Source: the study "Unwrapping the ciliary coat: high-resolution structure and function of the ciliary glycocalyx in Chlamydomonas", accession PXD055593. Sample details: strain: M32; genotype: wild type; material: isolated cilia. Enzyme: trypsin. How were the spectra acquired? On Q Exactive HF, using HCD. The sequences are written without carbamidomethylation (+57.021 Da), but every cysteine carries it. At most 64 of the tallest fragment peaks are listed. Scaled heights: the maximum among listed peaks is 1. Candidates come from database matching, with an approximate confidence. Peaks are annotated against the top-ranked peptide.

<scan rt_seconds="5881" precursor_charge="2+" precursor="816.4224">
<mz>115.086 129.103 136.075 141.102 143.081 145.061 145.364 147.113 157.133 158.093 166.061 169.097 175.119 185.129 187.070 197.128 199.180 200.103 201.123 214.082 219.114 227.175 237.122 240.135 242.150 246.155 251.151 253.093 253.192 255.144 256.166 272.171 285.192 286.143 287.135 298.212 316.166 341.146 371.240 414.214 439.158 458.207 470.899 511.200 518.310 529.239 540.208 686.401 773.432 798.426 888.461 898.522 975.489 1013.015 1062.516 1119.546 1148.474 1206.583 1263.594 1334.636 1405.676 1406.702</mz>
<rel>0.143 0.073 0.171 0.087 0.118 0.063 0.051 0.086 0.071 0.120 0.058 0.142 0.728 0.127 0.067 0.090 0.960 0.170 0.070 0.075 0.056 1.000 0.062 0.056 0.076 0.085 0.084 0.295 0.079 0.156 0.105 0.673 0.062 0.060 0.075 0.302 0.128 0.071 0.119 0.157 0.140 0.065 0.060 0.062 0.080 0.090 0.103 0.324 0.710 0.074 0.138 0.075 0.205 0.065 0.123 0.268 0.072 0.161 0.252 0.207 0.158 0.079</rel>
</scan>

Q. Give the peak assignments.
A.
175.12: y_1 +R
272.17: y_2 +P
371.24: y_3 +V
518.31: y_4 +F
686.40: y_6 +PA
773.43: y_7 +S
888.46: y_8 +D
975.49: y_9 +S
1062.52: y_10 +S
1119.55: y_11 +G
1206.58: y_12 +S
1263.59: y_13 +G
1334.64: y_14 +A
1405.68: y_15 +A
227.18: b_2 +LL
298.21: b_3 +A
158.09: y_1-17
255.14: y_2-17
199.18: a_2
115.09: int(AA-28)
141.10: int(PA-28)
143.08: int(AA)
145.06: int(GS)
157.13: int(LA-28)
169.10: int(PA)
185.13: int(LA)
197.13: int(VP)
200.10: int(AAG)
219.11: int(AF)
256.17: int(LAA)
287.14: int(AAGS)
316.17: int(PAF)

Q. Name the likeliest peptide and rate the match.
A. LLAAGSGSSDSPAFVPR
Conf.: 99%

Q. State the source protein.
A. Uncharacterized protein (CHLRE_09g392867v5, A0A2K3DCH9), residues 701 to 717 (other genes whose proteins hold it: 1).

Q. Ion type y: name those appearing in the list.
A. y1, y2, y3, y4, y6, y7, y8, y9, y10, y11, y12, y13, y14 and y15.

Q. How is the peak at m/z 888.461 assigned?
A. The peak at m/z 888.461 comes from y_8, that is, the last 8 residues (DSPAFVPR), charge 1+.